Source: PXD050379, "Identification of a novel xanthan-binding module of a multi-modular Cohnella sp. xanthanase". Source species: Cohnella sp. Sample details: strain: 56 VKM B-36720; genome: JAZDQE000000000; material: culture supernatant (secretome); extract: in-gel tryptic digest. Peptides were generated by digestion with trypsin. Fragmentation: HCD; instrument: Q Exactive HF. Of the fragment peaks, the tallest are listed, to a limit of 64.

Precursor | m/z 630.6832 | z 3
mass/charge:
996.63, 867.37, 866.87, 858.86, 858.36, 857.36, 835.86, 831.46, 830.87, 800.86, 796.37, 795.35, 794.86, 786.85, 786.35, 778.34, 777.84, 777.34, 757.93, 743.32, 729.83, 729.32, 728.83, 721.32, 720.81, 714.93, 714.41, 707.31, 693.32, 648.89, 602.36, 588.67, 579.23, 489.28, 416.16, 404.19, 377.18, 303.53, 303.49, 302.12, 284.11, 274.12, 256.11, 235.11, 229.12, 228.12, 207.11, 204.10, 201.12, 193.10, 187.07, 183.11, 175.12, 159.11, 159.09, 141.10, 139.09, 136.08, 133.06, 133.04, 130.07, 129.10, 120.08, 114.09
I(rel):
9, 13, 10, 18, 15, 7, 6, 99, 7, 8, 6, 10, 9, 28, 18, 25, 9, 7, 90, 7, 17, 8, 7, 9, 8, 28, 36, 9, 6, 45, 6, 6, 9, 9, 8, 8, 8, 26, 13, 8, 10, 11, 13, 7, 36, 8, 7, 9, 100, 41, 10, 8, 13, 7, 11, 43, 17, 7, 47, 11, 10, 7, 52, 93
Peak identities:
175.12 y1+
489.28 y4+
602.36 y5+
996.63 y9+
648.89 y12++
714.41 y13++
757.93 y14++
831.46 y15++
229.12 b2+
201.12 a2+
120.08 immonium F
Putative peptide: DIFSMGSRPIALLNSLR
Reliability: firm, 99%
Calculated monoisotopic mass: 1889.0193 Da
Intensity explained: 39%
Bond coverage: 8 of 16
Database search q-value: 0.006
Precursor neutral mass: 1889.028 Da